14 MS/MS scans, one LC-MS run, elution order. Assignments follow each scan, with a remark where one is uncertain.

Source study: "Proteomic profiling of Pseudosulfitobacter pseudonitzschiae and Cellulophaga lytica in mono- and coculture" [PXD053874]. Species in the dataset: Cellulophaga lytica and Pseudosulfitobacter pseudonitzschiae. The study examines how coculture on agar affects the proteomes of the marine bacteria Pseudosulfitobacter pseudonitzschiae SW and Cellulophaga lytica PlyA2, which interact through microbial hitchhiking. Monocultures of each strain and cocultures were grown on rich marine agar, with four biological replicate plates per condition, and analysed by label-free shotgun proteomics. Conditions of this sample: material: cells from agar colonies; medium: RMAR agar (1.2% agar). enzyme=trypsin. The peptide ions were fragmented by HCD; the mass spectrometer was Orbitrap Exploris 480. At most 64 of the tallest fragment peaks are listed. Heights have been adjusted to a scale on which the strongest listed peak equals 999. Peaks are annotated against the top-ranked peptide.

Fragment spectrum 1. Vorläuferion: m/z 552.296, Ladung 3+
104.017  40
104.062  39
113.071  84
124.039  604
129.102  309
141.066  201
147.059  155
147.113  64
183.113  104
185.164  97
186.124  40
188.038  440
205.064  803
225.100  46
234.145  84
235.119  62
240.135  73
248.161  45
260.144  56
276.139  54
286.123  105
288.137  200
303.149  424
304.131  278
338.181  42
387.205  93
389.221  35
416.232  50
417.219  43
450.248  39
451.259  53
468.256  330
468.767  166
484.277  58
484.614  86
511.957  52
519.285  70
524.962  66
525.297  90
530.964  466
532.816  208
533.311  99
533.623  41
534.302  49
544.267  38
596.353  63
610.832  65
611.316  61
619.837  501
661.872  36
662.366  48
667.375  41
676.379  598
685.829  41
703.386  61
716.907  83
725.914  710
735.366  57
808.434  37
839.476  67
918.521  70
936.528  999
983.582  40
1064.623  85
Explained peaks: 147.113 [y1] | 234.145 [y2] | 468.256 [y4] | 596.353 [y5] | 839.476 [y8] | 936.528 [y9] | 468.767 [y9++] | 1064.623 [y10] | 532.816 [y10++] | 619.837 [y11++] | 676.379 [y12++] | 451.259 [y12+++] | 725.914 [y13++] | 484.277 [y13+++] | 205.064 [b2] | 304.131 [b3] | 417.219 [b4] | 129.102 [y1-H2O] | 450.248 [y4-H2O] | 918.521 [y9-H2O] | 610.832 [y11-H2O++] | 667.375 [y12-H2O++] | 716.907 [y13-H2O++] | 141.066 [b2-CH4SO] | 240.135 [b3-CH4SO] | 286.123 [b3-H2O] | 276.139 [a3] | 389.221 [a4] | 530.964 [p-CH4SO+++] | 225.100 [int HS] | 235.119 [int PH] | 260.144 [int IC[+71.0371]-CO] | 288.137 [int IC[+71.0371]] | 303.149 [int C[+71.0371]K] | 387.205 [int VIC[+71.0371]] | 416.232 [int IC[+71.0371]K] | 484.614 [y13+++ isotope]
Call: GM[+15.9949]VIC[+71.0371]KPGSVKPHSK - 0.90
Protein match: Elongation factor Tu (tuf, F0RA37)
Organism: Cellulophaga lytica

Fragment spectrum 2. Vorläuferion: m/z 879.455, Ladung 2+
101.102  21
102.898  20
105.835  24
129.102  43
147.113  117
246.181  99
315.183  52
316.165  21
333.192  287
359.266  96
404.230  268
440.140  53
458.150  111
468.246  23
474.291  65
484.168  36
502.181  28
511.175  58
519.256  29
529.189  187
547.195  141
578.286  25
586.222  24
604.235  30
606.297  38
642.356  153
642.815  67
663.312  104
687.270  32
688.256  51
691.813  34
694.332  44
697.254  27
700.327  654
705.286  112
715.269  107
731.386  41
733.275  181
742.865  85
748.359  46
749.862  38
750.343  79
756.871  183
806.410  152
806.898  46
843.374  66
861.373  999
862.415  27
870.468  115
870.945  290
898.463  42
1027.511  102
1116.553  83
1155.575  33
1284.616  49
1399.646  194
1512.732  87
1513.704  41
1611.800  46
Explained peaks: 147.113 [y1] | 246.181 [y2] | 359.266 [y3] | 474.291 [y4] | 731.386 [y6] | 1116.553 [y10] | 642.356 [b5] | 898.463 [b8] | 1027.511 [b9] | 1155.575 [b10] | 578.286 [b10++] | 1284.616 [b11] | 642.815 [b11++] | 1399.646 [b12] | 700.327 [b12++] | 1512.732 [b13] | 756.871 [b13++] | 1611.800 [b14] | 806.410 [b14++] | 129.102 [y1-H2O] | 691.813 [b12-NH3++] | 748.359 [b13-NH3++] | 870.945 [p-NH3++] | 502.181 [int EQED]
Call: RLKEDNAAEQEDIVK - 0.99
Protein match: Phosphate regulon transcriptional regulatory protein PhoB (Celly_0887, F0RD32)
Organism: Cellulophaga lytica

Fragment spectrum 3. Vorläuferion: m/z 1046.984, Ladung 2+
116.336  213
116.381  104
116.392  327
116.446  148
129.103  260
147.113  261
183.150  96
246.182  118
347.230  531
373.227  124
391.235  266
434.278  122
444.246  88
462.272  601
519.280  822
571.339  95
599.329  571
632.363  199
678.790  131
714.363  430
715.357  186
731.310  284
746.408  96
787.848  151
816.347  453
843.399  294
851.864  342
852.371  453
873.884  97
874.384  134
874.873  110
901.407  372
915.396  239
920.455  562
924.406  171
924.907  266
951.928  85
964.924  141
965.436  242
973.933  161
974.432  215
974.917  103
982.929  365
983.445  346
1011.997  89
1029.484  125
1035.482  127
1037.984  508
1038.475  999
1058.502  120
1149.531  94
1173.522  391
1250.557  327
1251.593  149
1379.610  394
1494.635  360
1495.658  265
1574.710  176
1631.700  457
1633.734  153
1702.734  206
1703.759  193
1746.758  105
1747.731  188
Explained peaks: 147.113 [y1] | 246.182 [y2] | 347.230 [y3] | 519.280 [y5] | 632.363 [y6] | 746.408 [y7] | 920.455 [y8] | 1035.482 [y9] | 1149.531 [y10] | 1250.557 [y11] | 1379.610 [y12] | 1494.635 [y13] | 1702.734 [y15] | 851.864 [y15++] | 901.407 [y16++] | 982.929 [y17++] | 391.235 [b3] | 462.272 [b4] | 599.329 [b5] | 714.363 [b6] | 843.399 [b7] | 1058.502 [b9] | 1173.522 [b10] | 731.310 [b12++] | 1574.710 [b13] | 787.848 [b13++] | 1631.700 [b14] | 816.347 [b14++] | 1746.758 [b15] | 873.884 [b15++] | 924.406 [b16++] | 973.933 [b17++] | 129.103 [y1-H2O] | 444.246 [y4-H2O] | 974.432 [y17-NH3++] | 373.227 [b3-H2O] | 915.396 [b16-H2O++] | 964.924 [b17-H2O++] | 965.436 [b17-NH3++] | 434.278 [a4] | 571.339 [a5] | 1037.984 [p-H2O++] | 1038.475 [p-NH3++] | 852.371 [y15++ isotope] | 874.384 [b15++ isotope] | 924.907 [b16++ isotope]
Call: KYVAHDETNDC[+71.0371]NIGDTVK - 0.90
Protein match: Small ribosomal subunit protein uS17 (rpsQ, F0RF01)
Organism: Cellulophaga lytica

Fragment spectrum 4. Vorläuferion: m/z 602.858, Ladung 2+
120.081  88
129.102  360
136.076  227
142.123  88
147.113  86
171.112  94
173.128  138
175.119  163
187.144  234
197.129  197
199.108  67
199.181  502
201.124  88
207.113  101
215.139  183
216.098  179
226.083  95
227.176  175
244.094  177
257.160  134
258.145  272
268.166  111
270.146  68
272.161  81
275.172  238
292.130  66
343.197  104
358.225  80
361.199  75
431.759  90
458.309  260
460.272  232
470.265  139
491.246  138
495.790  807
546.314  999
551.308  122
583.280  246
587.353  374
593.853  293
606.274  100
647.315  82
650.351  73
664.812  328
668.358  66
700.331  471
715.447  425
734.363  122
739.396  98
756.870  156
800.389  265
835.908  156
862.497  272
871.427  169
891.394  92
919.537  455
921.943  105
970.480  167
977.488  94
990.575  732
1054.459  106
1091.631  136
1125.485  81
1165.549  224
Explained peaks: 175.119 [y1] | 458.309 [y4] | 587.353 [y5] | 715.447 [y6] | 358.225 [y6++] | 431.759 [y7++] | 919.537 [y8] | 460.272 [y8++] | 990.575 [y9] | 495.790 [y9++] | 1091.631 [y10] | 546.314 [y10++] | 215.139 [b2] | 343.197 [b4] | 197.129 [b2-H2O] | 268.166 [b3-H2O] | 187.144 [a2] | 593.853 [p-H2O++] | 171.112 [int GL] | 258.145 [int KE] | 120.081 [immonium F]
Call: LTAGFKEGLLR - 0.99
Protein match: peptidylprolyl isomerase (Celly_0268, F0RH65)
Organism: Cellulophaga lytica
Further peaks fit a co-eluting peptide: IINEPTAASLAYGMDKKDTDQK [z=4] - 147.113 [y1] | 227.176 [b2] | 275.172 [y2] | 470.265 [b4] | 491.246 [y4] | 606.274 [y5] | 668.358 [b6] | 739.396 [b7] | 977.488 [y8] | 1165.549 [y10]

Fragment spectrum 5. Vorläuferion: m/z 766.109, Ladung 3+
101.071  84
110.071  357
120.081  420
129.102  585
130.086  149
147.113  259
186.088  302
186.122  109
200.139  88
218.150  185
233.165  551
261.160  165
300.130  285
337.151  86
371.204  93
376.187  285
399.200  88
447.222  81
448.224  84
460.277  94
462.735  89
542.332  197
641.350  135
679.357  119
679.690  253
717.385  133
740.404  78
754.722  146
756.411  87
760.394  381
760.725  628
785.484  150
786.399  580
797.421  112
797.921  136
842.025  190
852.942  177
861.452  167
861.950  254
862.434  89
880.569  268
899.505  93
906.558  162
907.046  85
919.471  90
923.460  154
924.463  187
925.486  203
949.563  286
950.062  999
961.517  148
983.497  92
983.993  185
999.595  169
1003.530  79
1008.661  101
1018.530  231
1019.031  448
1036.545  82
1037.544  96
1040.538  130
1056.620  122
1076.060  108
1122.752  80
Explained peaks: 147.113 [y1] | 542.332 [y5] | 880.569 [y8] | 1008.661 [y9] | 949.563 [y17++] | 186.088 [b2] | 300.130 [b3] | 399.200 [b4] | 129.102 [y1-H2O] | 130.086 [y1-NH3] | 371.204 [a4] | 101.071 [immonium Q]
Call: ANNVSEINGYIIKPIKPGQLK - 0.90
Protein match: Response regulator receiver (Celly_3195, F0REJ7)
Organism: Cellulophaga lytica
Further peaks fit a co-eluting peptide: FIDAKQDLSIQLHPNDELAK [z=3] - 218.150 [y2] | 261.160 [b2] | 376.187 [b3] | 447.222 [b4] | 460.277 [y4] | 786.399 [y7] | 923.460 [y8] | 1018.530 [b9] | 1036.545 [y9]

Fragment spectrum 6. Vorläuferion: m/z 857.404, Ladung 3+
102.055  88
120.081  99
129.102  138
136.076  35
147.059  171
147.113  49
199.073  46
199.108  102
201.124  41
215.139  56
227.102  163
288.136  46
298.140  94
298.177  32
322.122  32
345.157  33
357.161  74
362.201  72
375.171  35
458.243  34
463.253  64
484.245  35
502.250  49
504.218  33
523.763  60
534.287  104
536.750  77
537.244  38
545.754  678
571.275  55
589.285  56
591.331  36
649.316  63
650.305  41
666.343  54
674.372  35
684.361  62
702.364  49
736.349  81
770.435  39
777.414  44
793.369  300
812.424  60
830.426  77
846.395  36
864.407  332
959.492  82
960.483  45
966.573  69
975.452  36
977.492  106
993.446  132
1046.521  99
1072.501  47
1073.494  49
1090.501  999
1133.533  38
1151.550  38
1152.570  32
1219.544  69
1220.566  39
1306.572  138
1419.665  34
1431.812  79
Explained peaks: 147.113 [y1] | 362.201 [y3] | 463.253 [y4] | 534.287 [y5] | 649.316 [y6] | 736.349 [y7] | 793.369 [y8] | 864.407 [y9] | 993.446 [y10] | 1090.501 [y11] | 545.754 [y11++] | 1219.544 [y12] | 1306.572 [y13] | 1419.665 [y14] | 215.139 [b2] | 502.250 [b5] | 589.285 [b6] | 702.364 [b7] | 830.426 [b9] | 977.492 [b10] | 1151.550 [b11] | 129.102 [y1-H2O] | 846.395 [y9-H2O] | 975.452 [y10-H2O] | 1072.501 [y11-H2O] | 536.750 [y11-H2O++] | 537.244 [y11-NH3++] | 298.177 [b3-H2O] | 484.245 [b5-H2O] | 571.275 [b6-H2O] | 684.361 [b7-H2O] | 812.424 [b9-H2O] | 959.492 [b10-H2O] | 1133.533 [b11-H2O] | 674.372 [a7] | 199.108 [int EP-CO] | 201.124 [int SI] | 227.102 [int EP] | 288.136 [int C[+71.0371]L] | 298.140 [int PEA] | 322.122 [int FC[+71.0371]] | 357.161 [int C[+71.0371]LS-H2O] | 375.171 [int C[+71.0371]LS] | 102.055 [immonium E] | 120.081 [immonium F]
Call: LTTGESIGAFC[+71.0371]LSEPEAGSDATSQK - 0.90
Protein match: Cyclohex-1-ene-1-carbonyl-CoA dehydrogenase (Celly_2036, F0RDU7)
Organism: Cellulophaga lytica

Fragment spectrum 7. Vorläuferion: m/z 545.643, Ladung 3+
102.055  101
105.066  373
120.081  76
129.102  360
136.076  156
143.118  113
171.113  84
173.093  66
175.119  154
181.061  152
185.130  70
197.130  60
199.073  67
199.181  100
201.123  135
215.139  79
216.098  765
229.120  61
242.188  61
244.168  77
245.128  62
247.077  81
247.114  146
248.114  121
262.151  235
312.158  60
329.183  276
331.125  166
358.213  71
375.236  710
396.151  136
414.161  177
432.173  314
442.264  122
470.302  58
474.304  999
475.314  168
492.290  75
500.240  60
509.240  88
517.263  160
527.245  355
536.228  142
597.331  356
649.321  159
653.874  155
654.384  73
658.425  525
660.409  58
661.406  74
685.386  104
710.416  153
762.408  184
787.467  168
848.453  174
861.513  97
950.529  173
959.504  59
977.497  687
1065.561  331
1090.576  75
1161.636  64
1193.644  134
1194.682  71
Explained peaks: 175.119 [y1] | 262.151 [y2] | 375.236 [y3] | 474.304 [y4] | 658.425 [y6] | 787.467 [y7] | 950.529 [y8] | 1065.561 [y9] | 1193.644 [y10] | 597.331 [y10++] | 653.874 [y11++] | 710.416 [y12++] | 216.098 [b2] | 329.183 [b3] | 442.264 [b4] | 685.386 [b6] | 848.453 [b7] | 977.497 [b8] | 1090.576 [b9] | 245.128 [y2-NH3] | 358.213 [y3-NH3] | 199.073 [b2-NH3] | 312.158 [b3-NH3] | 143.118 [int AV-CO] | 171.113 [int AV] | 185.130 [int IA] | 201.123 [int LS] | 242.188 [int IK] | 102.055 [immonium E] | 136.076 [immonium Y]
Call: SQIIKDYEIAVLSR - 0.99
Protein match: 3-methyl-2-oxobutanoate dehydrogenase (2-methylpropanoyl-transferring) (Celly_2779, F0RB19)
Organism: Cellulophaga lytica

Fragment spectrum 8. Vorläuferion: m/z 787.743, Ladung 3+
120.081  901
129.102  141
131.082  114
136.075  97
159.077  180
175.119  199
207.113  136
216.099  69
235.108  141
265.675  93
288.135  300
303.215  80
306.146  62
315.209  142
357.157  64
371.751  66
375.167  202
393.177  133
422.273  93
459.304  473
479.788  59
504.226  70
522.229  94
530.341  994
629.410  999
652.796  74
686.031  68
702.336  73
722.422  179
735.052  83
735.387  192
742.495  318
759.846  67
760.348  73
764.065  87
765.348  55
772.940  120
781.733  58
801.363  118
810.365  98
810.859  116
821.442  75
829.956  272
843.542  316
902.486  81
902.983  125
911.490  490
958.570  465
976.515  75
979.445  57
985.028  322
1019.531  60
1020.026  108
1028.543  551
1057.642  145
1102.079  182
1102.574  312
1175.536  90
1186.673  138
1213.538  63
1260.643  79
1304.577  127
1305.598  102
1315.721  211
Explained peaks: 175.119 [y1] | 303.215 [y2] | 459.304 [y4] | 530.341 [y5] | 265.675 [y5++] | 629.410 [y6] | 315.209 [y6++] | 742.495 [y7] | 371.751 [y7++] | 843.542 [y8] | 422.273 [y8++] | 958.570 [y9] | 479.788 [y9++] | 1057.642 [y10] | 1186.673 [y11] | 1315.721 [y12] | 772.940 [y14++] | 829.956 [y15++] | 911.490 [y16++] | 985.028 [y17++] | 1028.543 [y18++] | 686.031 [y18+++] | 1102.079 [y19++] | 735.052 [y19+++] | 764.065 [y20+++] | 159.077 [b2] | 306.146 [b3] | 393.177 [b4] | 1175.536 [b10] | 1304.577 [b11] | 652.796 [b11++] | 759.846 [b13++] | 810.365 [b14++] | 821.442 [y15-NH3++] | 902.486 [y16-H2O++] | 902.983 [y16-NH3++] | 976.515 [y17-NH3++] | 1019.531 [y18-H2O++] | 1020.026 [y18-NH3++] | 288.135 [b3-H2O] | 375.167 [b4-H2O] | 801.363 [b14-H2O++] | 131.082 [a2] | 781.733 [p-H2O+++] | 207.113 [int SF-CO] | 216.099 [int NT] | 235.108 [int SF] | 120.081 [immonium F] | 136.075 [immonium Y] | 735.387 [y19+++ isotope] | 760.348 [b13++ isotope] | 1102.574 [y19++ isotope]
Call: ASFSFYNTKEEVDTLVAGVKR - 0.99
Protein match: Cysteine desulfurase (Celly_1516, F0R9K8)
Organism: Cellulophaga lytica

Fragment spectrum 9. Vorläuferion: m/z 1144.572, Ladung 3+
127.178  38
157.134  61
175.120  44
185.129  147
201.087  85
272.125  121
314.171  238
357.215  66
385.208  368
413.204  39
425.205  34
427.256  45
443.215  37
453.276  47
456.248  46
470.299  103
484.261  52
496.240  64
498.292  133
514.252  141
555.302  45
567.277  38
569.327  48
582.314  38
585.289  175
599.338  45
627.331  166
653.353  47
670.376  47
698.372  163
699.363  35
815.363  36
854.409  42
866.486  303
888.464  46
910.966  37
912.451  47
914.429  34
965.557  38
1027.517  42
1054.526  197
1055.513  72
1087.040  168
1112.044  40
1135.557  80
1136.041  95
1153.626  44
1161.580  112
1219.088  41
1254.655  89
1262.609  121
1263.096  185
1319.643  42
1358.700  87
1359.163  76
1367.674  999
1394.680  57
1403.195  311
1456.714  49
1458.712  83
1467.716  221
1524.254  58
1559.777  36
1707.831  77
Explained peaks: 175.120 [y1] | 484.261 [y4] | 555.302 [y5] | 866.486 [y8] | 965.557 [y9] | 1153.626 [y11] | 1254.655 [y12] | 1456.714 [y14] | 1707.831 [y17] | 854.409 [y17++] | 910.966 [y18++] | 1054.526 [y21++] | 1112.044 [y22++] | 1161.580 [y23++] | 1219.088 [y24++] | 1262.609 [y25++] | 1367.674 [y27++] | 1403.195 [y28++] | 1467.716 [y29++] | 1524.254 [y30++] | 1559.777 [y31++] | 185.129 [b2] | 314.171 [b3] | 385.208 [b4] | 498.292 [b5] | 627.331 [b6] | 698.372 [b7] | 1359.163 [y27-NH3++] | 1394.680 [y28-NH3++] | 1458.712 [y29-H2O++] | 157.134 [a2] | 357.215 [a4] | 470.299 [a5] | 599.338 [a6] | 670.376 [a7] | 201.087 [int AE] | 272.125 [int AEA] | 413.204 [int PISD] | 443.215 [int EALE]
Call: LAEALEAPISDVDGMVIGGHSDTGMVPLTAHATR - 0.99
Protein match: Malate dehydrogenase (mdh, F0RGC3)
Organism: Cellulophaga lytica

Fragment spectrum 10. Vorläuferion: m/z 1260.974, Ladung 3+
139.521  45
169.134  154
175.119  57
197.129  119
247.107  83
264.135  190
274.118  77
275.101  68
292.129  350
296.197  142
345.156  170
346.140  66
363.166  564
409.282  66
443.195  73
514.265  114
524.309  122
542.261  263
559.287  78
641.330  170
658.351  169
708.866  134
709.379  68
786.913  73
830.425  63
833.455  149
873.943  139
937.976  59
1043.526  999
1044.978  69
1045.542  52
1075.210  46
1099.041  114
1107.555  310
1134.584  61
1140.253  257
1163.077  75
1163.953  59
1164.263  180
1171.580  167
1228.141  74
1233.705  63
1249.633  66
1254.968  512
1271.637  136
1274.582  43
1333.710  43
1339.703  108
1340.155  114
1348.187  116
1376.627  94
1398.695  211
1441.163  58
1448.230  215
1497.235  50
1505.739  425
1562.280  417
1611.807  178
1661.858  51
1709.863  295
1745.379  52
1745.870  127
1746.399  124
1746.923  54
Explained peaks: 175.119 [y1] | 833.455 [y7] | 1045.542 [y9] | 708.866 [y13++] | 786.913 [y15++] | 830.425 [y16++] | 873.943 [y17++] | 937.976 [y18++] | 1043.526 [y20++] | 1107.555 [y21++] | 1171.580 [y22++] | 1228.141 [y23++] | 1271.637 [y24++] | 1348.187 [y25++] | 1398.695 [y26++] | 1448.230 [y27++] | 1505.739 [y28++] | 1562.280 [y29++] | 1611.807 [y30++] | 1709.863 [y32++] | 1140.253 [y32+++] | 1745.379 [y33++] | 292.129 [b2] | 363.166 [b3] | 559.287 [b5] | 658.351 [b6] | 514.265 [y9-H2O++] | 1099.041 [y21-NH3++] | 1163.077 [y22-NH3++] | 1497.235 [y28-NH3++] | 274.118 [b2-H2O] | 275.101 [b2-NH3] | 345.156 [b3-H2O] | 346.140 [b3-NH3] | 443.195 [b4-NH3] | 542.261 [b5-NH3] | 641.330 [b6-NH3] | 264.135 [a2] | 1254.968 [p-H2O+++] | 169.134 [int PV-CO] | 197.129 [int PV] | 296.197 [int PVV] | 409.282 [int PVVL] | 524.309 [int PVVLD] | 1745.870 [y33++ isotope]
Call: QYAPVVLDVTH(ox)SLQQPNQSSGVTGGRPDMIETIAR - 0.99
Protein match: 3-deoxy-8-phosphooctulonate synthase (Celly_2269, F0RG98)
Organism: Cellulophaga lytica

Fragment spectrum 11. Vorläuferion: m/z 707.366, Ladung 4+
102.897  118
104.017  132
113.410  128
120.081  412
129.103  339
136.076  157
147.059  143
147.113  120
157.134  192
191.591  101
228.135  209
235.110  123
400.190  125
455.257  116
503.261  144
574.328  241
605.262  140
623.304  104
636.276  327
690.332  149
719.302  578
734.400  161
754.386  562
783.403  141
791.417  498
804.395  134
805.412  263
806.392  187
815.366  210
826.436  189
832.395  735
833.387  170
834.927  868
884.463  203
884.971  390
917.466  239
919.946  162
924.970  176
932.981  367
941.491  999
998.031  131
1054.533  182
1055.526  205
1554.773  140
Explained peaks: 147.113 [y1] | 574.328 [y5] | 804.395 [y7] | 917.466 [y8] | 1054.533 [y9] | 791.417 [y14++] | 834.927 [y15++] | 884.463 [y16++] | 941.491 [y17++] | 998.031 [y18++] | 605.262 [b5] | 719.302 [b6] | 832.395 [b7] | 129.103 [y1-H2O] | 932.981 [y17-NH3++] | 815.366 [b7-NH3] | 147.059 [a1] | 228.135 [int NL] | 884.971 [y16++ isotope]
Call: C[+71.0371]STLENLLNVSDVVTLHIDDNKANK - 0.90
Protein match: D-3-phosphoglycerate dehydrogenase (Celly_0320, F0RHP6)
Organism: Cellulophaga lytica

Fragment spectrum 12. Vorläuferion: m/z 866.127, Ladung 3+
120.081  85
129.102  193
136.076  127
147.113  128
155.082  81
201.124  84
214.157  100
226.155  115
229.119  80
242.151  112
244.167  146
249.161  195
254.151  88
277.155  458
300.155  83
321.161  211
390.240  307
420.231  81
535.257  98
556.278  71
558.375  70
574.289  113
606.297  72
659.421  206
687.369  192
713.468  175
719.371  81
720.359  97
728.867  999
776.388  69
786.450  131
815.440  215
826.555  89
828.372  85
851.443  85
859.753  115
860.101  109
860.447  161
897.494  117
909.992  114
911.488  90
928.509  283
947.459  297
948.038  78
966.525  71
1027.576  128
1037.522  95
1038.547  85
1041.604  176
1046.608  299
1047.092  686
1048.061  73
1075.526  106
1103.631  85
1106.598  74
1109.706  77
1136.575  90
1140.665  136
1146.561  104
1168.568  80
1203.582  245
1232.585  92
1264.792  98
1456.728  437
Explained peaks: 147.113 [y1] | 321.161 [y2] | 420.231 [y3] | 535.257 [y4] | 606.297 [y5] | 719.371 [y6] | 947.459 [y9] | 1075.526 [y10] | 1146.561 [y11] | 1203.582 [y12] | 1456.728 [y15] | 728.867 [y15++] | 242.151 [b2] | 815.440 [b7] | 928.509 [b8] | 1041.604 [b9] | 1140.665 [b10] | 129.102 [y1-H2O] | 720.359 [y15-NH3++] | 911.488 [b8-NH3] | 214.157 [a2] | 155.082 [int PG] | 254.151 [int VPG] | 300.155 [int LAD] | 574.289 [int PESFL] | 687.369 [int PESFLL] | 120.081 [immonium F]
Call: QIIPESFLLVPGVGAQGGNLADVC[+71.0371]K - 0.90
Protein match: Orotidine 5'-phosphate decarboxylase (pyrF, F0RI96)
Organism: Cellulophaga lytica

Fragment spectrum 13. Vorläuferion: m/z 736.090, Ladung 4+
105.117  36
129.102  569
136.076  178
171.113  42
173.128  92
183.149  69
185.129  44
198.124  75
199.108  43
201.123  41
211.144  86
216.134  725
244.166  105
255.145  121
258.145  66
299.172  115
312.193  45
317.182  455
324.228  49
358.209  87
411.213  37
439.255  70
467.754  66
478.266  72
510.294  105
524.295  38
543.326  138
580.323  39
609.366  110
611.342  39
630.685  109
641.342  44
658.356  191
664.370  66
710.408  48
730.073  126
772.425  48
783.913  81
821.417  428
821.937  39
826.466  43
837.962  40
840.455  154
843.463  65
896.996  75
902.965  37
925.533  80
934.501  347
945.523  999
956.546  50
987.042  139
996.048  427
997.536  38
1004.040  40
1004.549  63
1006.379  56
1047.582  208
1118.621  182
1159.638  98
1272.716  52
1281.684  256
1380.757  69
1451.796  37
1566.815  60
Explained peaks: 478.266 [y4] | 821.417 [y14++] | 902.965 [y15++] | 1006.379 [b9] | 129.102 [y1-H2O] | 201.123 [y2-NH3] | 136.076 [immonium Y]
Call: KAEDGSC[+71.0371]EDMYDIYKGITELMPYAK - 0.60
Further peaks fit a co-eluting peptide: SKTPIIDAVYAILYDGKNPK [z=3] - 216.134 [b2] | 244.166 [y2] | 317.182 [b3] | 358.209 [y3] | 543.326 [y5] | 658.356 [y6] | 826.466 [b8] | 925.533 [b9] | 934.501 [y8] | 1047.582 [y9] | 1118.621 [y10] | 1159.638 [b11] | 1272.716 [b12] | 1281.684 [y11] | 1380.757 [y12] | 1451.796 [y13] | 1566.815 [y14]

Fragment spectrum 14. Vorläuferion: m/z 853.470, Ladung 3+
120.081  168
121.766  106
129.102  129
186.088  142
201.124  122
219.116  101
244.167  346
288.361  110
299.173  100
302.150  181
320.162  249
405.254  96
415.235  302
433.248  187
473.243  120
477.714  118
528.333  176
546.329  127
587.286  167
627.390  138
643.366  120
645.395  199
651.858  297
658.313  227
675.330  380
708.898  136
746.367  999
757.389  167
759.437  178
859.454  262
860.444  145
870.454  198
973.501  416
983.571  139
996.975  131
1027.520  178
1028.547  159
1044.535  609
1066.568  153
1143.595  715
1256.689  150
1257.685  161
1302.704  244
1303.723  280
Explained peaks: 244.167 [y2] | 675.330 [y6] | 746.367 [y7] | 859.454 [y8] | 973.501 [y9] | 1044.535 [y10] | 1143.595 [y11] | 1256.689 [y12] | 219.116 [b2] | 320.162 [b3] | 433.248 [b4] | 546.329 [b5] | 645.395 [b6] | 759.437 [b7] | 1302.704 [b13] | 129.102 [y1-H2O] | 658.313 [y6-NH3] | 1027.520 [y10-NH3] | 302.150 [b3-H2O] | 415.235 [b4-H2O] | 627.390 [b6-H2O] | 405.254 [a4] | 186.088 [int AN] | 201.124 [int SL] | 299.173 [int LAN] | 120.081 [immonium F] | 1257.685 [y12 isotope]
Call: FATILVNSSLANAIVANIATDNTPK - 0.99
Protein match: Peptidase M28 (Celly_3141, F0RE03)
Organism: Cellulophaga lytica